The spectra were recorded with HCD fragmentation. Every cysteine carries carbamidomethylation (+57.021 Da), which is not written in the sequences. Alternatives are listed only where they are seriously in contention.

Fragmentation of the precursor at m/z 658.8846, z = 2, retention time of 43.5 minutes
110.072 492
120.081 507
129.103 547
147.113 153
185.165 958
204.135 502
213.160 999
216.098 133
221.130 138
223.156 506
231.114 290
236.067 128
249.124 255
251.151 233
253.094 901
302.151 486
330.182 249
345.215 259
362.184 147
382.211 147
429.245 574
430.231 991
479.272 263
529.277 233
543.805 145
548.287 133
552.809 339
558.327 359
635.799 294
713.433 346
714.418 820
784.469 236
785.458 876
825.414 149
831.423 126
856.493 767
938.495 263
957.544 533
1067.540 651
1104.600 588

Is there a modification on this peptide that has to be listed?
Yes; deamidation on Q11.

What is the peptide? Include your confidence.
{"LVFTAAGVKPQ(deam)GK": "99%"}

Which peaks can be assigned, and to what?
| m/z | ion |
|---|---|
| 147.113 | y1 |
| 204.135 | y2 |
| 430.231 | y4 |
| 558.327 | y5 |
| 714.418 | y7 |
| 785.458 | y8 |
| 856.493 | y9 |
| 957.544 | y10 |
| 479.272 | y10^2+ |
| 1104.600 | y11 |
| 552.809 | y11^2+ |
| 213.160 | b2 |
| 129.103 | y1-H2O |
| 543.805 | y11-H2O^2+ |
| 185.165 | a2 |
| 221.130 | int. FT-CO |
| 231.114 | int. FT-H2O |
| 249.124 | int. FT |
| 120.081 | Imm-F |